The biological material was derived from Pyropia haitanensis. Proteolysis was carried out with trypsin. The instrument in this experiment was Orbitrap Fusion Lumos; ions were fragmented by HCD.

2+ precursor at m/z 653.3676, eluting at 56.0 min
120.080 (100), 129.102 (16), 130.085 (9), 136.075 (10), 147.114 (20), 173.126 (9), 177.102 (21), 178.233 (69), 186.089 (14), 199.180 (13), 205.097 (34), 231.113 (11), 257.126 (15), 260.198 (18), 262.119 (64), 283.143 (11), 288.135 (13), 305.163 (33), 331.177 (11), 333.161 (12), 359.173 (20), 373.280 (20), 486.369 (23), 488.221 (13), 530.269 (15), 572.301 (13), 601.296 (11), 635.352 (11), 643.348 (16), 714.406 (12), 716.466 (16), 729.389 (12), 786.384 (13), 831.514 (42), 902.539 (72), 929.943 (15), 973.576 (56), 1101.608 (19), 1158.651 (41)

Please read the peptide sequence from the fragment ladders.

The 2+ precursor ion, m/z 653.3676, has neutral mass 1304.721 Da.

Here is the y series, read from the C-terminus and starting from water plus a proton (19.018):
y1 147.114: +128.096 = K
y2 260.198: +113.084 = L/I
y3 373.280: +113.082 = L/I
y4 486.369: +113.089 = L/I
y6 716.466: +230.097 = possibly E + T, or M + V (order not shown)
y ion 902.539: +186.073 = possibly W, or A + D, or E + G (order not shown)
y ion 973.576: +71.037 = A
y ion 1158.651: +185.075 = possibly A + N, or G + Q (order not shown)
From the last y ion up to MH+: 147.08 = F

b series read N-terminus first; origin at a proton (1.007):
b2 205.097: +204.090 = possibly F + G (order not shown)
b3 262.119: +57.022 = G
b4 333.161: +71.042 = A

From b 205.097, y 1158.651 and the neutral mass: 57.01 = G

These singly charged ions give only part of the sequence: FGGAA<186.073><230.097>LLLK. L stands for leucine or isoleucine, which have the same mass.

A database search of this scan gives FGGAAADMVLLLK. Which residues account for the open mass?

186.073: AD, 186.064 by calculation
230.097: MV, 230.109 by calculation
Its calculated mass is 1304.716 Da, and the precursor gives 1304.721.

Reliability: confident
Peak identities: 120.080 = immonium F; 129.102 = y1-H2O; 130.085 = y1-NH3; 147.114 = y1; 177.102 = a2; 186.089 = internal-GGA; 205.097 = b2; 257.126 = internal-GGAA; 260.198 = y2; 262.119 = b3; 305.163 = a4; 333.161 = b4; 373.280 = y3; 486.369 = y4; 716.466 = y6; 831.514 = y7; 902.539 = y8; 973.576 = y9; 1158.651 = y12